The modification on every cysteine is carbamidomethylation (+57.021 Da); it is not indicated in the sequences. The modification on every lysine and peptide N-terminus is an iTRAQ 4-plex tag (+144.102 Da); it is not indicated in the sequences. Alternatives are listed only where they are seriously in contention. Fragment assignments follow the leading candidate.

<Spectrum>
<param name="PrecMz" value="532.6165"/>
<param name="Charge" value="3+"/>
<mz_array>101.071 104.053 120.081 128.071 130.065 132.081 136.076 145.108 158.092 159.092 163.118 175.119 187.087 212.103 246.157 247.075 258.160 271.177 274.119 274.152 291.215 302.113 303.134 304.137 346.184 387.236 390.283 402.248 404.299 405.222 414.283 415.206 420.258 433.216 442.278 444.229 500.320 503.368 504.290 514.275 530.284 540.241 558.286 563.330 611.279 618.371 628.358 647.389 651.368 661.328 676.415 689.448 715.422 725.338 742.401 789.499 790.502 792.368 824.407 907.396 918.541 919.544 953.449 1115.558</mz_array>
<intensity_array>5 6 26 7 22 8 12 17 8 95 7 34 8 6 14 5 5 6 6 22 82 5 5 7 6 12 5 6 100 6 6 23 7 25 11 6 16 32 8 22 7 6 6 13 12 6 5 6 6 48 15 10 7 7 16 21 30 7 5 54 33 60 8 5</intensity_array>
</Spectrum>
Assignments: {"291.215": "y1", "404.299": "y2", "503.368": "y3", "689.448": "y4", "346.184": "b2", "433.216": "b3", "661.328": "b5", "792.368": "b6", "907.396": "b7", "415.206": "b3-18", "514.275": "b4-18", "405.222": "a3", "247.075": "int MD", "274.119": "int DW-28", "302.113": "int DW", "104.053": "imm(M)", "159.092": "imm(W)", "145.108": "intact tag"}
Ranked matches:
1. SNSVEMDWVLK (prob. 0.99)
Calculated monoisotopic mass: 1594.8269 Da; Error: +0.5 ppm; Share of listed intensity explained: 50%; Backbone bonds with an ion: 8 of 10; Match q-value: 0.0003; Protein match: Heterogeneous nuclear ribonucleoprotein H2 (Hnrnph2, P70333); Protein's organism: Mus musculus; Measured neutral mass: 1594.828 Da

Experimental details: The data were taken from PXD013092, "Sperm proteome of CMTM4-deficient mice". The sample was prepared from Mus musculus. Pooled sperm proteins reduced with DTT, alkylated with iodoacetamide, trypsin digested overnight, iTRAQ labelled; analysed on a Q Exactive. Experimental condition: material: sperm; itraq mix: Cmtm4 knockout and wild type. The proteins underwent trypsin digestion. Instrument for these spectra: Q Exactive.